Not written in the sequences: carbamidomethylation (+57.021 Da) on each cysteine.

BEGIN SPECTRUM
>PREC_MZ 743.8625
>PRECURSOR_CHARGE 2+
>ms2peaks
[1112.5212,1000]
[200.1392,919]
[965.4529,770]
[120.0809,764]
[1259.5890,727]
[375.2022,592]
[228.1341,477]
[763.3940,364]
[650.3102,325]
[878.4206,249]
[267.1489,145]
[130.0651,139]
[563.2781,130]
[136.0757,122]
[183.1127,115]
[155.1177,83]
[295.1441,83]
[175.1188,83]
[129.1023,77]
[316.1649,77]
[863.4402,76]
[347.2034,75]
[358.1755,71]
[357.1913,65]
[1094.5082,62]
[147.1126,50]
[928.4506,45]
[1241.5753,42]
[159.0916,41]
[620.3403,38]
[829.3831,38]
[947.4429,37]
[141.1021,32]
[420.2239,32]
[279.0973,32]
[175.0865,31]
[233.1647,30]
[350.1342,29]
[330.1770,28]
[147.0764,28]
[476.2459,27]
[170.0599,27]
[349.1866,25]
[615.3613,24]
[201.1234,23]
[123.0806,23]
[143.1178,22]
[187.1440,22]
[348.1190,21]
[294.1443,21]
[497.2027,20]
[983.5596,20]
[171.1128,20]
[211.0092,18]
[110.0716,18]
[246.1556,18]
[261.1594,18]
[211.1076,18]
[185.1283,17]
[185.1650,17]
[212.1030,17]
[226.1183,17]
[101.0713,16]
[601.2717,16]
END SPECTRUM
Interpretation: NLFFSDLSSETAR
Estimated confidence: confident, 99%
Competing matches: nothing close
Chemical formula: C65H99N17O23; Theoretical neutral mass: 1485.7100 Da; Mass error: +0.3 ppm; Intensity explained: 85%; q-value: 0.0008; Measured neutral mass: 1485.710 Da; Order not fixed by the main ion series: N1-L2
Annotation: 120.0809 (imm(F)) | 175.1188 (y1) | 183.1127 (int LS-H2O) | 200.1392 (a2) | 201.1234 (int LS) | 211.1076 (b2-NH3) | 228.1341 (b2) | 233.1647 (int LF-CO) | 246.1556 (y2) | 261.1594 (int LF) | 267.1489 (int FF-CO) | 295.1441 (int FF) | 330.1770 (y3-NH3) | 347.2034 (y3) | 350.1342 (int FSD) | 357.1913 (b3-H2O) | 358.1755 (b3-NH3) | 375.2022 (b3) | 476.2459 (y4) | 497.2027 (int FFSD) | 563.2781 (y5) | 650.3102 (y6) | 763.3940 (y7) | 878.4206 (y8) | 947.4429 (y9-H2O) | 965.4529 (y9) | 1094.5082 (y10-H2O) | 1112.5212 (y10) | 1241.5753 (b11) | 1259.5890 (y11)

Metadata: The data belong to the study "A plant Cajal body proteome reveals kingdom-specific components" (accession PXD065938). The material is from Nicotiana benthamiana. Sample details: material: leaf; extract: streptavidin-enriched biotinylated proteins; treatment: biotin labelling; method: Q Exactive HF, top7; pooled peak list. Digestion: trypsin. Note that fragments of known charge are reported as if singly charged.